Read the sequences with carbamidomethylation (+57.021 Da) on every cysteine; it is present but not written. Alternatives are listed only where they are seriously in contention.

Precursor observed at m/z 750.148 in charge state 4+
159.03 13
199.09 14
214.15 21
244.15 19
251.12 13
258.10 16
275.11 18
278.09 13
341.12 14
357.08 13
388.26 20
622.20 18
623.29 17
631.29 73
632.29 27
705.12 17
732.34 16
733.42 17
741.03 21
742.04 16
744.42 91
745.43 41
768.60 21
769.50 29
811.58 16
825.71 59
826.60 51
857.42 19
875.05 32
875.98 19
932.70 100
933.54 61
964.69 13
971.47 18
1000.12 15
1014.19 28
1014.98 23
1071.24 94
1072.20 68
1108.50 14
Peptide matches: {"GK[Formyl]PEAHFSLIHYAGIVDYNIIGWLQK": "50%", "[Formyl]-GKPEAHFSLIHYAGIVDYNIIGWLQK": "20%", "other": "30%"}
Neutral mass: 2996.563 Da
Ions assigned, taking the likeliest candidate:
159.03 Imm-W
214.15 b2
258.10 y2-NH3
275.11 y2
388.26 y3
622.20 b17³⁺
631.29 y5
632.29 y5 M+1
705.12 b12²⁺
744.42 y6
745.43 y6 M+1
825.71 b15²⁺
857.42 y7
875.05 b16²⁺
932.70 b17²⁺
971.47 y8
1014.19 b18²⁺
1071.24 b19²⁺
1108.50 b10

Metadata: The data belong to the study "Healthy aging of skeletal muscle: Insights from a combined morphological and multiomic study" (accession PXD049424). Taxon: Homo sapiens. The sample: material: skeletal muscle biopsy; clinical group: healthy (no neuromuscular disorder); extract: whole tissue protein lysate, tryptic digest. Protease used: trypsin. The instrument in this experiment was Orbitrap Fusion Lumos; ions were fragmented by HCD. Fragment m/z values are accurate only to about 0.5.